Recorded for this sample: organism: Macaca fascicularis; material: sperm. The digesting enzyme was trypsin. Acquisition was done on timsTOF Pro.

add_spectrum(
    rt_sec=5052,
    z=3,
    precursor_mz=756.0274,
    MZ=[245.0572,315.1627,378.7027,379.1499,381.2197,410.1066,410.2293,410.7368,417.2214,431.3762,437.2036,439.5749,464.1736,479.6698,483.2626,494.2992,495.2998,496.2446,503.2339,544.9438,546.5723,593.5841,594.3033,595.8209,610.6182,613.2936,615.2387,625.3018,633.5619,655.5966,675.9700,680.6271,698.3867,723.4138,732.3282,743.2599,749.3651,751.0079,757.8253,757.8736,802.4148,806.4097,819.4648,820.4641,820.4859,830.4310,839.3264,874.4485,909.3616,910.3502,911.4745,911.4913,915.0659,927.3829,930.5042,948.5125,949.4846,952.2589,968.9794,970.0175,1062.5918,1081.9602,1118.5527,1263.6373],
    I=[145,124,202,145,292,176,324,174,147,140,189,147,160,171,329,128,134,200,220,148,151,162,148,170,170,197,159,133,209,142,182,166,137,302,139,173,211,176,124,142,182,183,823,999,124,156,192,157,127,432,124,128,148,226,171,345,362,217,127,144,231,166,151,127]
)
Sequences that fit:
1. C[Pyro-carbamidomethyl]TSNPAEIAMFLEPLDLPHK | about even
Neutral mass: 2265.060 Da
Fragment assignments:
381.2197  y3
494.2992  y4
819.4648  y7
410.2293  y7(2+)
948.5125  y8
245.0572  b2
743.2599  b7
927.3829  b9
930.5042  y8-18
595.8209  y10-18(2+)
839.3264  b8-17
909.3616  b9-18
910.3502  b9-17
613.2936  PAEIAM internal